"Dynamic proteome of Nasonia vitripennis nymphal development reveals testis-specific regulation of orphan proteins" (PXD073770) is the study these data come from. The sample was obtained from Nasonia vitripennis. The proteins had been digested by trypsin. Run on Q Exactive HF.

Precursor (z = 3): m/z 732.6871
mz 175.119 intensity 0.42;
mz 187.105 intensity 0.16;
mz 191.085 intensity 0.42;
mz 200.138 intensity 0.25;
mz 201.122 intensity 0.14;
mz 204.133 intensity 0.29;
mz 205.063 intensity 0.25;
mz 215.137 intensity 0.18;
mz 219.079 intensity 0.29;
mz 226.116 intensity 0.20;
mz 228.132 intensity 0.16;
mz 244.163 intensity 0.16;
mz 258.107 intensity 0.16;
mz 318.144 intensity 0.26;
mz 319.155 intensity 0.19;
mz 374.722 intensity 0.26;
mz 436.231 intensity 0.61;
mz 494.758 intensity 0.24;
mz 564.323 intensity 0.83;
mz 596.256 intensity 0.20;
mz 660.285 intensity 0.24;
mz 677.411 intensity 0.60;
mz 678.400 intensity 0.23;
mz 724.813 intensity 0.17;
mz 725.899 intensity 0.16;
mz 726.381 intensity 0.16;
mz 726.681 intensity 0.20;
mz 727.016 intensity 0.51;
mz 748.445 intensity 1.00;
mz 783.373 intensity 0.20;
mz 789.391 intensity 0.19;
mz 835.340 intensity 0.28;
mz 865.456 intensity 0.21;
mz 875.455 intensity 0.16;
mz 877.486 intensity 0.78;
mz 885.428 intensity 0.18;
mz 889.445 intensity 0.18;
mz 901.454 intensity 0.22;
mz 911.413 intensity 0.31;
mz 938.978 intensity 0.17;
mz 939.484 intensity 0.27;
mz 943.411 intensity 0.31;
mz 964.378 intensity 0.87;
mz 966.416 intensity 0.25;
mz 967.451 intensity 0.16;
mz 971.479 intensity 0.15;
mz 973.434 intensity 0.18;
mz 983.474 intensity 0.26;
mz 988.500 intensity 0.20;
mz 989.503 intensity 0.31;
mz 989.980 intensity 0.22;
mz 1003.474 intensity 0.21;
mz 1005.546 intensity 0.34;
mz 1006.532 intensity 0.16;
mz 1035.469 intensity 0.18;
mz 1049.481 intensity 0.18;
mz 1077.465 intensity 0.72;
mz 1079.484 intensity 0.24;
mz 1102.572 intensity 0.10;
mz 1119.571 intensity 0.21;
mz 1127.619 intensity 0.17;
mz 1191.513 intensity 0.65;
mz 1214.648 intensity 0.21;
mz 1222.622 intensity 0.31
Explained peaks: y1 at 175.119 | y3 at 436.231 | y4 at 564.323 | y5 at 677.411 | y6 at 748.445 | y6(2+) at 374.722 | y7 at 877.486 | y8 at 1005.546 | y9 at 1119.571 | y16(2+) at 989.503 | b2 at 219.079 | b7 at 835.340 | b8 at 964.378 | b9 at 1077.465 | b10 at 1191.513 | b10(2+) at 596.256 | b11(2+) at 660.285 | b12(2+) at 724.813 | y8-NH3(2+) at 494.758 | y9-NH3 at 1102.572 | y10-H2O at 1214.648 | a2 at 191.085 | precursor-H2O(3+) at 726.681 | precursor-NH3(3+) at 727.016 | internal LN-CO at 200.138 | internal LN at 228.132 | internal QE at 258.107
Match: SMMDRVDELNQEAIKFNR
Certainty: firm, 99%
Chemical formula: C91H150N28O31S2 | Monoisotopic mass: 2195.0463 Da | Share of listed intensity explained: 59% | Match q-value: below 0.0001 | Precursor neutral mass: 2195.039 Da | Stretches of unproven order: S1-M2, M3-D7, F16-N17